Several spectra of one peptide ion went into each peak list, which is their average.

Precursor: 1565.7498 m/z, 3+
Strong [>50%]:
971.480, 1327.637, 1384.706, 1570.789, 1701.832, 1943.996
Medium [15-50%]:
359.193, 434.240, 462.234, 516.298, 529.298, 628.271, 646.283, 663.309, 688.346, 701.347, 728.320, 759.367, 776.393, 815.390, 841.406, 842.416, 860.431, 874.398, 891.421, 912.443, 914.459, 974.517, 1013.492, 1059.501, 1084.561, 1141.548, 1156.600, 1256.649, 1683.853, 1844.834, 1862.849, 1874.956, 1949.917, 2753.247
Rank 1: LSNFSNLDPDMLNKPFDPNNDYSIPYIWGATAIGVNGDAVDPK
Chance of being right: 0.90
Chemical formula: C211H312N52O68S
Calculated mass: 4694.2275 Da
Share of listed intensity explained: 56%
Residues the ladder does not order: L1-F4, S5-N6, P9-I24, P25-I27, G29-A30, T31-A32, G37-D38, A39-V40, D41-K43
Peak annotations:
  359.19 y3
  434.24 a4
  462.23 b4
  529.30 y5
  646.28 b6-NH3
  663.31 b6
  688.35 int. PYIWGA
  701.35 y7
  759.37 b7-NH3
  776.39 b7
  815.39 y8
  874.40 b8-NH3
  891.42 b8
  914.46 y9
  971.48 y10
  1084.56 y11
  1256.65 y13
  1384.71 y15
  1570.79 y16
  1944.00 y19

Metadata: This sample is of Escherichia coli origin. MS/MS fragmentation: HCD.